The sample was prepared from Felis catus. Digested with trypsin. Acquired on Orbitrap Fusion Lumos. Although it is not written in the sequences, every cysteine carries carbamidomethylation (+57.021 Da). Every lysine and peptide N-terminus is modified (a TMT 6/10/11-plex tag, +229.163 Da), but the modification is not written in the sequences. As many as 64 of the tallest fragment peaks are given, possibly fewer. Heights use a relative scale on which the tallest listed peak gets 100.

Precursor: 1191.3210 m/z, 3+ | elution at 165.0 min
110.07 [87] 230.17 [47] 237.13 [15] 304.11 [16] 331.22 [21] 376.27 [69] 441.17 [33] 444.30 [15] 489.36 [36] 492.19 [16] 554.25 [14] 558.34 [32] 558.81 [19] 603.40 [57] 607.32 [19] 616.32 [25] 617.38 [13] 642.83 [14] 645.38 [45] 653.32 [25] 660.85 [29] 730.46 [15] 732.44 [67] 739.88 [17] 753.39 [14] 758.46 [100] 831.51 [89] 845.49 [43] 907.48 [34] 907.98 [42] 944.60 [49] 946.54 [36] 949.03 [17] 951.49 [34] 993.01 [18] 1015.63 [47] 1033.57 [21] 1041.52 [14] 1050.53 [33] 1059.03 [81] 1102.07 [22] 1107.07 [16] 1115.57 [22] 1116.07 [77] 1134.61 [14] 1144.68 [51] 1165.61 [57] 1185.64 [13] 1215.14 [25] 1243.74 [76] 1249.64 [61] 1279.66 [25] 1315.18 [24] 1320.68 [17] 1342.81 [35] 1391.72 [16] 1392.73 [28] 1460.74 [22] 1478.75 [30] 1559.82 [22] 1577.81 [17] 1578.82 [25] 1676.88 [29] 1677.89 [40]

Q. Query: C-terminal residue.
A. K, that is, lysine.

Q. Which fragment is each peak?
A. 376.27 -> y1 +K; 489.36 -> y2 +L; 603.40 -> y3 +N; 732.44 -> y4 +E; 831.51 -> y5 +V; 944.60 -> y6 +I; 1015.63 -> y7 +A; 1144.68 -> y8 +E; 1243.74 -> y9 +V; 1342.81 -> y10 +V; 331.22 -> b1 +T; 444.30 -> b2 +L; 558.34 -> b3 +N; 645.38 -> b4 +S; 758.46 -> b5 +I; 845.49 -> b6 +S; 946.54 -> b7 +T; 1033.57 -> b8 +S; 1134.61 -> b9 +T; 1249.64 -> b10 +D; 1320.68 -> b11 +A; 1391.72 -> b12 +A; 1478.75 -> b13 +S; 1577.81 -> b14 +V; 1676.88 -> b15 +V; 907.48 -> b16²⁺ +H; 1059.03 -> b19²⁺ +STD; 1115.57 -> b20²⁺ +L; 1460.74 -> b13-H2O; 1559.82 -> b14-H2O; 1050.53 -> b19-NH3²⁺; 617.38 -> a4; 730.46 -> a5; 1185.64 -> prec-NH3³⁺; 237.13 -> internal-VH; 304.11 -> internal-STD; 441.17 -> internal-HSTD; 110.07 -> imm H; 230.17 -> whole tag; 907.98 -> b16²⁺ 13C; 1578.82 -> b14 13C; 1677.89 -> b15 13C

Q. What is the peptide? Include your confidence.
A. TLNSISTSTDAASVVHSTDLVVEAIVENLK (very high)

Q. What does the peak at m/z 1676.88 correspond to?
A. The peak at m/z 1676.88 comes from b15, that is, the first 15 residues (TLNSISTSTDAASVV), charge 1+.

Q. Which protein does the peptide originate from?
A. 3-hydroxyacyl-CoA dehydrogenase (HADH, A0ABI7YAW0), residues 102 to 131.

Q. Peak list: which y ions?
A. y1, y2, y3, y4, y5, y6, y7, y8, y9 and y10.